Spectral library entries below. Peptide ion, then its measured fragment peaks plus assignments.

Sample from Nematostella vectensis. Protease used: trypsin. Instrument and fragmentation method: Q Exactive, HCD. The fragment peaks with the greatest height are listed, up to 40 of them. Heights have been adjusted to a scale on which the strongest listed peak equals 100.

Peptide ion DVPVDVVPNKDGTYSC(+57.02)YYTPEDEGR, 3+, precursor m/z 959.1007
197.129/23(int(VP)) 215.103/16(b2) 228.136/7 232.141/11(y2) 312.156/96(b3) 314.175/8(int(VDV))
340.197/7(int(PNK)) 351.658/13(y6 2+) 361.185/24(y3) 383.230/20(a4) 411.225/77(b4) 476.212/9(y4)
482.299/14 510.295/48(int(PVDVV)) 526.251/8(b5) 625.322/24(b6) 702.308/100(y6) 724.392/8(b7)
776.363/11 778.354/13 803.355/53(y7) 863.393/8 916.420/8 941.498/8
942.426/11 966.418/45(y8) 1067.456/7(y18-H2O 2+) 1076.453/48(y18 2+) 1125.989/19(y19 2+) 1129.481/25(y9)
1186.485/8 1233.048/14(y21 2+) 1234.024/10 1289.516/12(y10) 1300.584/8 1331.102/12(y23 2+)
1349.552/9 1376.548/15(y11) 1450.598/14 1697.702/7
Posterior probability: 0.99

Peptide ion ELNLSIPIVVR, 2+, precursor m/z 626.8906
87.056/12(immonium N) 102.056/10(a1) 110.072/8 120.081/50 129.103/11 130.066/8
136.076/14 141.103/7 159.092/10 166.087/19 175.120/13(y1) 187.108/24
197.129/16 200.140/14(int(LN-CO)) 201.124/10(int(LS)) 215.104/14 215.139/36(a2) 219.150/20
225.124/20(b2-H2O) 228.135/15(int(LN)) 233.165/8 243.134/17(b2) 244.130/7 247.145/25
262.119/8 297.157/8 326.118/14 327.121/15 339.168/51(b3-H2O) 348.192/7
357.178/24(b3) 362.172/86 424.258/6 433.246/18 583.395/100(y5) 696.480/26(y6)
778.372/8 783.512/78(y7) 896.593/18(y8) 1010.638/22(y9)
Posterior probability: 0.99

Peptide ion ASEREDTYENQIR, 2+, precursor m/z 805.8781
129.103/58 159.077/6(b2) 175.120/78(y1) 210.026/24 269.125/5 271.178/8(y2-NH3)
288.204/7(y2) 444.221/8(b4) 513.283/5(y4-NH3) 530.307/51(y4) 573.268/6(b5) 607.263/6
653.805/5(y10-NH3 2+) 659.348/8(y5) 662.308/28 662.817/29 688.294/100(b6) 756.386/9
783.869/9 784.868/11 788.363/7 788.855/10 790.876/9 796.871/47(p-H2O 2+)
797.371/84(p-NH3 2+) 822.421/15(y6) 923.461/86(y7) 952.404/11(b8) 987.159/5 1038.486/11(y8)
1081.443/31(b9) 1082.465/8 1167.524/21(y9) 1208.950/5 1229.473/5 1237.642/23
1323.554/20(b11) 1370.532/5 1408.642/7(a12) 1436.641/19(b12)
Posterior probability: 0.99